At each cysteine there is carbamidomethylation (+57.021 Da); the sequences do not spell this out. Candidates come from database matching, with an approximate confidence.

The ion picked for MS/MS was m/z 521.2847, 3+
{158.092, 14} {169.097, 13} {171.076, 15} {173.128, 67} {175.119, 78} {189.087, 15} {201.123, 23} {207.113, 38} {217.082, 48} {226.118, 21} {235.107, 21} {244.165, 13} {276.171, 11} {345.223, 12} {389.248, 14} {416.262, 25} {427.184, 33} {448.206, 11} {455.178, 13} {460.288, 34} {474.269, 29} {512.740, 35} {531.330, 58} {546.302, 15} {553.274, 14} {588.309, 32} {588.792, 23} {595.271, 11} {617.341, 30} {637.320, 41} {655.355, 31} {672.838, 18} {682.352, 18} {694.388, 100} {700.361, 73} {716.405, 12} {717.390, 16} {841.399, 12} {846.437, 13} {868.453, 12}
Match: AGDTLKNPAYAATLR
Estimated probability: 99%
Also possible: none found
Mods: none
Chemical formula: C68H112N20O22
Mass error: +4.0 ppm
Cleavages seen: 7 of 14
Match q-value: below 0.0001
Organism: Ruegeria pomeroyi
Labelled peaks: y6 = 694.388, y1 = 175.119, b7 = 700.361, y5 = 531.330, y4 = 460.288, b7-H2O = 682.352, y13^2 = 717.390, y1-NH3 = 158.092, y3 = 389.248, b9 = 868.453

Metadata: The study's record names Alteromonas macleodii and Ruegeria pomeroyi DSS-3. The protease used was trypsin. Acquired on Orbitrap Fusion.